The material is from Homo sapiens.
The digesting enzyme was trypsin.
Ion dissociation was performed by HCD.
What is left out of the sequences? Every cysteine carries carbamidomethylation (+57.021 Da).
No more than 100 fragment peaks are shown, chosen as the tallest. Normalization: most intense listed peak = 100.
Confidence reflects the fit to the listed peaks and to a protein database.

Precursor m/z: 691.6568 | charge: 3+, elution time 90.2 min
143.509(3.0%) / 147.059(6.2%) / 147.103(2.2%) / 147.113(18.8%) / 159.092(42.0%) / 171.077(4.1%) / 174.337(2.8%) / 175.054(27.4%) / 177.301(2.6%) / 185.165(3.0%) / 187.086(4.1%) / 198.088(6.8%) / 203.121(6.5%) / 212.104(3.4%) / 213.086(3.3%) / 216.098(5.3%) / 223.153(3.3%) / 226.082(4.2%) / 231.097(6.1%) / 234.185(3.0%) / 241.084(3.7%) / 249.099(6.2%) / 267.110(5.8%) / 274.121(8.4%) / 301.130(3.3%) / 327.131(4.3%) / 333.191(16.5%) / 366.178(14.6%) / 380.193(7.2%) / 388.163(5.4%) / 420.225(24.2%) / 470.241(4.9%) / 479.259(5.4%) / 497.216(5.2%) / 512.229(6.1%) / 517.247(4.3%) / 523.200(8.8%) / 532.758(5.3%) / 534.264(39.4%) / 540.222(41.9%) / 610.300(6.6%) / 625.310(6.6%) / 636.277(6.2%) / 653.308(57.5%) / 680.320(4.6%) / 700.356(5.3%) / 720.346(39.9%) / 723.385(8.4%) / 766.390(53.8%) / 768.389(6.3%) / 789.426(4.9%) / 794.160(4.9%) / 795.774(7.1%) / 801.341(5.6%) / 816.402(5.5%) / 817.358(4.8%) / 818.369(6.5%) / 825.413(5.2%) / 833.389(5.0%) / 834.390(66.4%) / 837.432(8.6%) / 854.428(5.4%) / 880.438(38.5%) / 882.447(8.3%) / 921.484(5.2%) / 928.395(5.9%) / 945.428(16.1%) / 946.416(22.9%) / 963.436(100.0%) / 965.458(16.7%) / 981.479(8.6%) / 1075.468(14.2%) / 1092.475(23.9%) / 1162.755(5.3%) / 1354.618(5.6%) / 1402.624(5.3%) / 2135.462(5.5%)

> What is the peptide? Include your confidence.
(+43.01)-MVEHILNTEENWNSWK (99%)

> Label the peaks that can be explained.
a1 at 147.06 | y1 at 147.11 | Imm-W at 159.09 | b1 at 175.05 | int NT-H2O at 198.09 | int TE-H2O at 213.09 | int NT at 216.10 | int TE at 231.10 | int EH-H2O at 249.10 | int EH at 267.11 | b2 at 274.12 | int NW at 301.13 | y2 at 333.19 | int VEH at 366.18 | int EHI at 380.19 | int WNS at 388.16 | y3 at 420.23 | int VEHI at 479.26 | a4 at 512.23 | y4-NH3 at 517.25 | y4 at 534.26 | b4 at 540.22 | a5 at 625.31 | b5 at 653.31 | y5 at 720.35 | b6 at 766.39 | y6-NH3 at 817.36 | b13-H2O 2+ at 818.37 | y6 at 834.39 | b7 at 880.44 | y7-H2O at 945.43 | y7-NH3 at 946.42 | y7 at 963.44 | b8 at 981.48 | y8 at 1092.48 | y11-H2O at 1402.62

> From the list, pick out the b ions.
b1, b2, b4, b5, b6, b7 and b8.

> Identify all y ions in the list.
y1, y2, y3, y4, y5, y6, y7 and y8.

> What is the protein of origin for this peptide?
THO complex subunit 1 (THOC1, Q96FV9), residues 377 to 392.